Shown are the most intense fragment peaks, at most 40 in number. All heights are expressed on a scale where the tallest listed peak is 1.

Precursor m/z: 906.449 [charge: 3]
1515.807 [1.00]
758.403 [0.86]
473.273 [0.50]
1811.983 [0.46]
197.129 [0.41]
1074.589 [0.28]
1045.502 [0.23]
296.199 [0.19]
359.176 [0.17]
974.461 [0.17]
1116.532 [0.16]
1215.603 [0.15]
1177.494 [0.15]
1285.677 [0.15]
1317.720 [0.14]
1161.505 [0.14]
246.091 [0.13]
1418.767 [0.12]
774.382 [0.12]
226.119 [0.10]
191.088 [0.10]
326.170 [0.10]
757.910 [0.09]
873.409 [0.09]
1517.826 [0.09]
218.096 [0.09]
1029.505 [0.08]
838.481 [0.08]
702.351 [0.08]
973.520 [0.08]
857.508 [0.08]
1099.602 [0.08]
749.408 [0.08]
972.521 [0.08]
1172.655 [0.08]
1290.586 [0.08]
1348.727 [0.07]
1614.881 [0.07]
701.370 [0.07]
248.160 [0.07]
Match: NMITGAAQM[Oxidation]DGAILVVAATDGPMPQTK (90%)
Modifications: oxidation on M9
Chemical formula: C114H193N31O39S3
Share of listed intensity explained: 28%
Backbone bonds with an ion: 12 of 26
Protein's organism: Streptomyces rimosus
Measured neutral mass: 2716.325 Da
Order not fixed by the main ion series: N1-M2, T4-A12, L14-V15, D20-G21, P22-M23, P24-Q25, T26-K27
Identified fragments:
218.10 a2
246.09 b2
248.16 y2
359.18 b3
473.27 y4
701.37 y6
873.41 y8
974.46 y9
1045.50 y10
1116.53 y11
1177.49 b12
1215.60 y12
1290.59 b13

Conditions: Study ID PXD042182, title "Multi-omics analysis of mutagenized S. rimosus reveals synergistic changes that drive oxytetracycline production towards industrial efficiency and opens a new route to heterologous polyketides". This sample is of Streptomyces rimosus subsp. rimosus origin. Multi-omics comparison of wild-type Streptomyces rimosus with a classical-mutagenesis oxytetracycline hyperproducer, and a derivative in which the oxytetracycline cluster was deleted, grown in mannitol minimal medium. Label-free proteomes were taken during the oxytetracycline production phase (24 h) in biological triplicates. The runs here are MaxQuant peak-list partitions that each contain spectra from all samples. The sample: material: cells. The peptides result from digestion with trypsin. The peptides were measured on Q Exactive HF. Fragment m/z values are singly charged equivalents where a charge could be assigned, and as recorded otherwise.